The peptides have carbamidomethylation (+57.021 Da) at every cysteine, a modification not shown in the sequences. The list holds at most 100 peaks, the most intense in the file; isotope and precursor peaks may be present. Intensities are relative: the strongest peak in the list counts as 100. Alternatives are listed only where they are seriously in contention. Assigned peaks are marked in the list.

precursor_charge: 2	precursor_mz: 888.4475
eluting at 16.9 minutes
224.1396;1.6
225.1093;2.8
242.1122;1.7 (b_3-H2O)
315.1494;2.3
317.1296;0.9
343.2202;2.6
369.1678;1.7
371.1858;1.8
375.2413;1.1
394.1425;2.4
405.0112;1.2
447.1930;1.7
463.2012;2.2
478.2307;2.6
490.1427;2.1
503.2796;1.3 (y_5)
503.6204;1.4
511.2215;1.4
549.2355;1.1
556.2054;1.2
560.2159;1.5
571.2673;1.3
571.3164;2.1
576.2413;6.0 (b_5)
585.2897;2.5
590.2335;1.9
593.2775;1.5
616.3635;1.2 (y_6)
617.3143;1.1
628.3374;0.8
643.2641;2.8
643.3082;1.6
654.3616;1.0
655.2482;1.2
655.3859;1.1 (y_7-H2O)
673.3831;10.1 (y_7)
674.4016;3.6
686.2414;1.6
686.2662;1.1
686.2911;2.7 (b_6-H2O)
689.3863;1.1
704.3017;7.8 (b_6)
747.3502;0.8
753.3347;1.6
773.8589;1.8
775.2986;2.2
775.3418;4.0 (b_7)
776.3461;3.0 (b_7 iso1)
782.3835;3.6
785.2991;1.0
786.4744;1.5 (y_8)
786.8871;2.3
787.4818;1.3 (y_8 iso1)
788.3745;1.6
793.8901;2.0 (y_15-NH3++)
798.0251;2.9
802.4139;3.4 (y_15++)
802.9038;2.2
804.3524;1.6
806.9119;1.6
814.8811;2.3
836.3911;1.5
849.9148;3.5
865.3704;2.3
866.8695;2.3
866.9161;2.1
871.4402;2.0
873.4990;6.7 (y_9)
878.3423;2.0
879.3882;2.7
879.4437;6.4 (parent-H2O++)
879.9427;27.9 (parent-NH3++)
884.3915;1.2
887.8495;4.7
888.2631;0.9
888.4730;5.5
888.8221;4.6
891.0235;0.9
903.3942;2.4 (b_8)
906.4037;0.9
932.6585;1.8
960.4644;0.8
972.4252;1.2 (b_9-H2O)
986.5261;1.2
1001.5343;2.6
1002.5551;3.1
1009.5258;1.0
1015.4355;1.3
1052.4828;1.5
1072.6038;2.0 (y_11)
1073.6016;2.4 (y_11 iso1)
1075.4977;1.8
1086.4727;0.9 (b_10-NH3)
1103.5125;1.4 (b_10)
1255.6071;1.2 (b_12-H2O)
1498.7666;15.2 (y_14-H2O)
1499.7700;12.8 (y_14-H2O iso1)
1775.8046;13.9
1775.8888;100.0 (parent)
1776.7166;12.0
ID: ATSW[Oxidation]NQAQSLGLEGLGK, 75%

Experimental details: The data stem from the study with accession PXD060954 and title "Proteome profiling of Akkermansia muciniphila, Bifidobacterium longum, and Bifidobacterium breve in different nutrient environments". The sample derives from Akkermansia muciniphila ATCC BAA-835. Recorded for this sample: strain: ATCC BAA-835; treatment: monoculture; medium: BHI base medium; material: cell pellet; time: 24 h. Proteolysis was carried out with trypsin. Run on timsTOF Pro.